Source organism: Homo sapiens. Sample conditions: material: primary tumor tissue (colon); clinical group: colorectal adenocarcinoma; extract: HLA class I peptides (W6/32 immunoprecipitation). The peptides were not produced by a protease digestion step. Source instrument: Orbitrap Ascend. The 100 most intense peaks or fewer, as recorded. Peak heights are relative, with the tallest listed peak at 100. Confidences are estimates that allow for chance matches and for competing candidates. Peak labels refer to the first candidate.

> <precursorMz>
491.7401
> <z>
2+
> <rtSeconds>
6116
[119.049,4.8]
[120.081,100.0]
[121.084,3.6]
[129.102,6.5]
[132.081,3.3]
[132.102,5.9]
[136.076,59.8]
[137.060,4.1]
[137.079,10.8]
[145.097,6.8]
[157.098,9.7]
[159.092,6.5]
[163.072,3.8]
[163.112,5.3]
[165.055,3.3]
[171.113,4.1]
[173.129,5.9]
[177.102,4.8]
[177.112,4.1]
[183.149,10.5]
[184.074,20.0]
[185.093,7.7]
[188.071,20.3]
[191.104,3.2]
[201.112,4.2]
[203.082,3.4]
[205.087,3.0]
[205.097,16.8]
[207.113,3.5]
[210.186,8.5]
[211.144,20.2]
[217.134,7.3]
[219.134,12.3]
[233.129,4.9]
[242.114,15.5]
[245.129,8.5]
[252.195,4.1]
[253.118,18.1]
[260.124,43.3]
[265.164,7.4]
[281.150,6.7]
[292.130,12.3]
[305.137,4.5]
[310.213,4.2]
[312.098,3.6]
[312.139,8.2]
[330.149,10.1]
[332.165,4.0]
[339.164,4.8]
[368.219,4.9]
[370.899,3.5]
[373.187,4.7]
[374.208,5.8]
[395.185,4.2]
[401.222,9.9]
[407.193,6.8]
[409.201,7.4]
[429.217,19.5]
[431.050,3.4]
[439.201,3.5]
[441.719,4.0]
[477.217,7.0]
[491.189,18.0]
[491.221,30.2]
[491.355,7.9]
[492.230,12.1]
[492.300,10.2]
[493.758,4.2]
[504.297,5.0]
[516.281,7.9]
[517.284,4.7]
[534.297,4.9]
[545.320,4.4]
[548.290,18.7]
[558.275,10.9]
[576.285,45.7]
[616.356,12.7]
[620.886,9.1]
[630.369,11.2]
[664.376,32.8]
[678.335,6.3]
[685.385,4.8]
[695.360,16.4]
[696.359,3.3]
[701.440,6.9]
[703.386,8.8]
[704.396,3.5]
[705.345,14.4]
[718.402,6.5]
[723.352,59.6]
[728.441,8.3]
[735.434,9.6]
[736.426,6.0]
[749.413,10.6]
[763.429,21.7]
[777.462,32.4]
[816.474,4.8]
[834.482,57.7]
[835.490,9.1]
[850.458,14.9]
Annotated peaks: imm(F) 120.08 | imm(F)+i 121.08 | y2 163.07 | a2 217.13 | y3-H2O 242.11 | b2 245.13 | y3 260.12 | int PTM-H2O 312.14 | int PTM 330.15 | int TMV 332.17 | y4 407.19 | int PTMV 429.22 | b4 477.22 | a5 548.29 | b5-H2O 558.28 | b5 576.29 | a6 695.36 | a6+i 696.36 | b6-H2O 705.35 | b6 723.35
Shortlist:
* FPTMVFPSG [firm, 98%]
Chemical formula: C47H67N9O12S | Calculated mass: 981.4630 Da | Matched intensity: 34% | Cleavages seen: 5 of 8 | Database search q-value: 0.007 | Protein: Transcription factor p65 (RELA, Q04206) | Location: 363-371 | Taxon: Homo sapiens | Observed mass: 981.466 Da | Order not fixed by the main ion series: F1-P2, T3-M4, S8-G9